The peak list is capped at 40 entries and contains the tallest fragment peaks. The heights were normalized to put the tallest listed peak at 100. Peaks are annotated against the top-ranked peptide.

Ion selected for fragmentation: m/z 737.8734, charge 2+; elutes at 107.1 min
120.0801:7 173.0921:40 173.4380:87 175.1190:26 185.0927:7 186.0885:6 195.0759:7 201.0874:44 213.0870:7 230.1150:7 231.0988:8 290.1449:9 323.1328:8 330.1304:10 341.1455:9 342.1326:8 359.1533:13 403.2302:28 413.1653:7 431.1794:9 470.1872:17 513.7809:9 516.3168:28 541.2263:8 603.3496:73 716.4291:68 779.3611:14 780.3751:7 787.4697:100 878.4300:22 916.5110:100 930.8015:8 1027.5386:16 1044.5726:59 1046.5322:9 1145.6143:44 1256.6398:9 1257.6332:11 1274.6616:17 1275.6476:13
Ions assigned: 175.1190 [y1+]; 290.1449 [y2+]; 403.2302 [y3+]; 516.3168 [y4+]; 603.3496 [y5+]; 716.4291 [y6+]; 787.4697 [y7+]; 916.5110 [y8+]; 1044.5726 [y9+]; 1145.6143 [y10+]; 1274.6616 [y11+]; 201.0874 [b2+]; 330.1304 [b3+]; 431.1794 [b4+]; 1027.5386 [y9-NH3+]; 513.7809 [y9-H2O++]; 1256.6398 [y11-H2O+]; 1257.6332 [y11-NH3+]; 413.1653 [b4-H2O+]; 541.2263 [b5-H2O+]; 173.0921 [a2+]; 213.0870 [int(ET-H2O)]; 230.1150 [int(TQ)]; 231.0988 [int(ET)]
Peptide matches:
1. AEETQEALSLLDR [firm]
Mods: none | Bond coverage: 11 of 12 | Protein match: WD repeat-containing protein 62 (Wdr62, Q3U3T8) | Taxon: Mus musculus | Measured neutral mass: 1473.732 Da | Residues the ladder does not order: A1-E2

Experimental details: Organism of origin: Mus musculus. Immunoprecipitation of SLX/SLXL1 from mouse testis lysate followed by mass spectrometry. Testes from wild type, Slx knockout, Slxl1 knockout and double knockout males were compared to identify interacting proteins. Experimental condition: material: testis lysate; treatment: SLX/SLXL1 antibody immunoprecipitation. Digested with trypsin. The spectra were recorded with HCD fragmentation.